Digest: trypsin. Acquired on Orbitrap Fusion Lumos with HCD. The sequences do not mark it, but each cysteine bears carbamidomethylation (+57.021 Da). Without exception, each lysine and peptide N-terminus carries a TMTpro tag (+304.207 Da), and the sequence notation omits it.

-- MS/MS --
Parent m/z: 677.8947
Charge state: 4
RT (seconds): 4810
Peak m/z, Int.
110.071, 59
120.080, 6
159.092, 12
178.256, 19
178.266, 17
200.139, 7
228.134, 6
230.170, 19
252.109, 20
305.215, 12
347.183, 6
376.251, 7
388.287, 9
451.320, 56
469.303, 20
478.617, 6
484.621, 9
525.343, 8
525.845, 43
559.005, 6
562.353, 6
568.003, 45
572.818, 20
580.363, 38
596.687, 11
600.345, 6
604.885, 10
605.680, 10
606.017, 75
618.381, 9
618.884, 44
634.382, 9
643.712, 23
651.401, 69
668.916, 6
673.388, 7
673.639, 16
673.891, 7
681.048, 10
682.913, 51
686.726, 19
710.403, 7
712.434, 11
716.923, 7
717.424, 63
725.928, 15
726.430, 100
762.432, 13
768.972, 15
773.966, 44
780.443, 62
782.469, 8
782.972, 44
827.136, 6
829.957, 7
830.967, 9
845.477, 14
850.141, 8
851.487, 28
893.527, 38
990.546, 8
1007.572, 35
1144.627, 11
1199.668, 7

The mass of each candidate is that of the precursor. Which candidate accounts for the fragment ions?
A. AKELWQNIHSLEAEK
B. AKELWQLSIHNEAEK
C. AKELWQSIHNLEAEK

C; AKELWQSIHNLEAEK.

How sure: 99%
Marked peaks: 110.071: imm H, 159.092: imm W, 200.139: internal-NL-CO, 228.134: internal-NL, 252.109: internal-HN, 305.215: tag ion, 376.251: b1, 451.320: y1, 469.303: b3^2, 525.845: b4^2, 562.353: y2-H2O, 568.003: b9^3, 572.818: y7^2, 580.363: y2, 606.017: b10^3, 618.884: b5^2, 643.712: b11^3, 651.401: y3, 673.388: prec-H2O^4, 673.639: prec-NH3^4, 673.891: prec-NH3^4 M+1, 682.913: b6^2, 686.726: b12^3, 710.403: b13^3, 717.424: b7-H2O^2, 726.430: b7^2, 762.432: y4-H2O, 773.966: b8-H2O^2, 780.443: y4, 782.972: b8^2, 893.527: y5, 990.546: y6-NH3, 1007.572: y6, 1144.627: y7